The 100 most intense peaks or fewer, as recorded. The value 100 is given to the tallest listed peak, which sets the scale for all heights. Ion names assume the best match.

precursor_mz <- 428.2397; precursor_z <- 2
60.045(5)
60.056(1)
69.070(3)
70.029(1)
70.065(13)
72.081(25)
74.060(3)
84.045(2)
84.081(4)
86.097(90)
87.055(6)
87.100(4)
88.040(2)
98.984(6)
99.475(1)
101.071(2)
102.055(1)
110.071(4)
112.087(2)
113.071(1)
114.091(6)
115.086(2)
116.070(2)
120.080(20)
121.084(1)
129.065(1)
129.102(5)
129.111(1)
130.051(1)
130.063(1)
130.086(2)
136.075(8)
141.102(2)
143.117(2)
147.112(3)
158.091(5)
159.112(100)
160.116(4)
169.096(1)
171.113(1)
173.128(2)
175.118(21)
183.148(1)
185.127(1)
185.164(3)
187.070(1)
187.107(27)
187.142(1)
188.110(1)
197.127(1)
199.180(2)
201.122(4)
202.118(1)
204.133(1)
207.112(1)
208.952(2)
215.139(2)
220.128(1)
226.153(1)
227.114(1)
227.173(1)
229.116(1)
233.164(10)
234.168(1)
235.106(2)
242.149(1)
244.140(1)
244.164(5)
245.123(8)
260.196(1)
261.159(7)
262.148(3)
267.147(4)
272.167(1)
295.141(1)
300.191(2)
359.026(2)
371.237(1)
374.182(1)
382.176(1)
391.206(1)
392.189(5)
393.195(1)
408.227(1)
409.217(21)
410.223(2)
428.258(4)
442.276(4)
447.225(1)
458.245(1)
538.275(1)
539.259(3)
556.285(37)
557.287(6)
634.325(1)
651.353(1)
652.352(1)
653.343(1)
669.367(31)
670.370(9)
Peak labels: y1 = 175.118 | y2 = 262.148 | y3 = 409.217 | y4 = 556.285 | y5 = 669.367 | b2 = 187.107 | b3 = 300.191 | y1-NH3 = 158.091 | y2-H2O = 244.140 | y2-NH3 = 245.123 | y3-H2O = 391.206 | y3-NH3 = 392.189 | y4-H2O = 538.275 | y4-NH3 = 539.259 | y5-H2O = 651.353 | b2-H2O = 169.096 | a1 = 60.045 | a2 = 159.112 | internal-FS-CO = 207.112 | internal-IF-CO = 233.164 | internal-FS = 235.106 | internal-IF = 261.159 | internal-FF-CO = 267.147 | internal-FF = 295.141 | internal-FFS = 382.176 | internal-IFF = 408.227 | immonium V = 72.081 | immonium L/I = 86.097 | immonium R-NH3 = 112.087 | immonium F = 120.080 | immonium L/I isotope = 87.100 | immonium F isotope = 121.084 | a2 isotope = 160.116 | b2 isotope = 188.110 | internal-IF-CO isotope = 234.168 | y3-NH3 isotope = 393.195 | y3 isotope = 410.223 | y4 isotope = 557.287 | y5 isotope = 670.370
Interpretation: SVIFFSR [99%]
Modifications: none | Molecular formula: C41H62N10O10 | Calculated monoisotopic mass: 854.4650 Da | Precursor mass error: -0.2 ppm | Backbone bonds with an ion: 5 of 6 | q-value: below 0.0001 | Source protein: BZIP domain-containing protein (PTTT1_LOCUS26156, A0A8J9SN82) | Observed mass: 854.465 Da | Order not fixed by the main ion series: S1-V2

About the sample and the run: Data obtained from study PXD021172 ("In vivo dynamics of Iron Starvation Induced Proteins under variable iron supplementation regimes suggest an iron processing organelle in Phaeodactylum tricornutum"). This one is from Phaeodactylum tricornutum. Conditions of this sample: material: cells. For digestion, trypsin was used. Spectra were acquired on Q Exactive Plus.